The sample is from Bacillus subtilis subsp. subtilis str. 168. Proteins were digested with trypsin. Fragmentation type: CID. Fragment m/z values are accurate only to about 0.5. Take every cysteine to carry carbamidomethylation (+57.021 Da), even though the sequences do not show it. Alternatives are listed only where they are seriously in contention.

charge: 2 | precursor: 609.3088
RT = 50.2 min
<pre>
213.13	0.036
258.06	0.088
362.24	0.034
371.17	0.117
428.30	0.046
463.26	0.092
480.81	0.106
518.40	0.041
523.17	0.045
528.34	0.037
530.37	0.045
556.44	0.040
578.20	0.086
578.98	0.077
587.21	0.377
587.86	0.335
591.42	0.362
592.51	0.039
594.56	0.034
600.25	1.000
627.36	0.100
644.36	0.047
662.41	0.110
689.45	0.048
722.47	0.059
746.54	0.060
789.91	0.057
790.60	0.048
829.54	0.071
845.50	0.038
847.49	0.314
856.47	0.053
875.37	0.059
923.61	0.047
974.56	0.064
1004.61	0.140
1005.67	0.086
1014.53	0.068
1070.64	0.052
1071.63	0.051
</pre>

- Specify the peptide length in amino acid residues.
  A total of 12 residues.

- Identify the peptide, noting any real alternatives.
  [+43.0058]-DVIGQAQTGTGK - strong

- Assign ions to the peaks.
  258.06,b2
362.24,y4
371.17,b3
428.30,b4
463.26,y5
480.81,y10²⁺
528.34,a5
530.37,y11²⁺
556.44,b5
591.42,y6
592.51,y6 iso1
600.25,precursor-H2O²⁺
627.36,b6
644.36,y7-H2O
662.41,y7
829.54,y9-H2O
847.49,y9
856.47,b8
1014.53,b10

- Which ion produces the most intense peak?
  You are looking at precursor-H2O²⁺ at m/z 600.25, which corresponds to the whole peptide after loss of water.

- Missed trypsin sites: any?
  The peptide contains none.

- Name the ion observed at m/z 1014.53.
  m/z 1014.53, ion b10, the first 10 residues (DVIGQAQTGT), charge 1+.